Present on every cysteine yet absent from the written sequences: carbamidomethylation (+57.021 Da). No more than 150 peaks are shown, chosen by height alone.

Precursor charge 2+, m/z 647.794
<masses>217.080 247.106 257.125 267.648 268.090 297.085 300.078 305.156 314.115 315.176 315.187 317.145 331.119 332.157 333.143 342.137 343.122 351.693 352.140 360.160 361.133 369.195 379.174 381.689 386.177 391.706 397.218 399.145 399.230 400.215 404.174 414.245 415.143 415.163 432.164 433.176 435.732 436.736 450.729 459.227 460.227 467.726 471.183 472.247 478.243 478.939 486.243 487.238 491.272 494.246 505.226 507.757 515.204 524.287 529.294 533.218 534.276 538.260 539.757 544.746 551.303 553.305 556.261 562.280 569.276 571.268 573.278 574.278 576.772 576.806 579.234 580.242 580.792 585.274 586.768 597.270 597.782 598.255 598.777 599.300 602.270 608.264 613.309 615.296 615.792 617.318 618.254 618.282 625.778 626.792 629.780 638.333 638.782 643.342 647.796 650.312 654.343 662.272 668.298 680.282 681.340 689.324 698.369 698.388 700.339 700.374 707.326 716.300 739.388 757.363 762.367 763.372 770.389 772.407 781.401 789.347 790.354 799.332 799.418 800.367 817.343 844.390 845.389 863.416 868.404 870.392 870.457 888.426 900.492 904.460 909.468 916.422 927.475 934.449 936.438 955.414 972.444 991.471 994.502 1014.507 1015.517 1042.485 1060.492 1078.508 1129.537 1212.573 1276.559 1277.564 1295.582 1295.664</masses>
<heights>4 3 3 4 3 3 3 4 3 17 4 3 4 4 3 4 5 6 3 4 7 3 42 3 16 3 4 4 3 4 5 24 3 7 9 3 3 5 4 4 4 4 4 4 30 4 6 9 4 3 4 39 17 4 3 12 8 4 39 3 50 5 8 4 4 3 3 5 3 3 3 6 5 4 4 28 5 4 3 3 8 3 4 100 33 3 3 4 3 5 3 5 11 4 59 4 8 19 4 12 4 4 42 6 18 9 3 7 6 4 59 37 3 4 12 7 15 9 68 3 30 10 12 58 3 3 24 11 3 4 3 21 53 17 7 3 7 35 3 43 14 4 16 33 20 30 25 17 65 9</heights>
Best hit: TDSGATFHVGM(ox)R
Conf.: confident
Mods: oxidation on M11
Elemental formula: C53H83N17O19S
Monoisotopic mass: 1293.5772 Da
Precursor neutral mass: 1293.573 Da
Order not shown by the fragments: G10-R12
Peak assignments: 379.174 y3, 478.243 y4, 615.296 y5, 762.367 y6, 381.689 y6^2+, 863.416 y7, 934.449 y8, 467.726 y8^2+, 991.471 y9, 1078.508 y10, 539.757 y10^2+, 597.270 y11^2+, 217.080 b2, 361.133 b4, 432.164 b5, 533.218 b6, 680.282 b7, 817.343 b8, 916.422 b9, 315.176 y3-CH4SO, 414.245 y4-CH4SO, 551.303 y5-CH4SO, 698.369 y6-CH4SO, 799.418 y7-CH4SO, 870.457 y8-CH4SO, 435.732 y8-CH4SO^2+, 927.475 y9-CH4SO, 487.238 y9-H2O^2+, 1014.507 y10-CH4SO, 1060.492 y10-H2O, 507.757 y10-CH4SO^2+, 1129.537 y11-CH4SO, 343.122 b4-H2O, 515.204 b6-H2O, 662.272 b7-H2O, 799.332 b8-H2O, 955.414 b10-H2O, 404.174 a5, 505.226 a6, 789.347 a8, 615.792 prec-CH4SO^2+, 638.782 prec-H2O^2+, 647.796 prec^2+, 317.145 int SGAT, 386.177 int TFH, 763.372 y6 M+1, 1015.517 y10-CH4SO M+1

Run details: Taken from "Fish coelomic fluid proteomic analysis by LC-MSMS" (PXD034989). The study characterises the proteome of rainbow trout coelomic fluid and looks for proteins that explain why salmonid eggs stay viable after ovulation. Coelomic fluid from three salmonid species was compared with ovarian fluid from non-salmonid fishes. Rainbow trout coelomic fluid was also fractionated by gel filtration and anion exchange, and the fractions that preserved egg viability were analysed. The peptides come from proteins digested with trypsin. MS used: timsTOF Pro.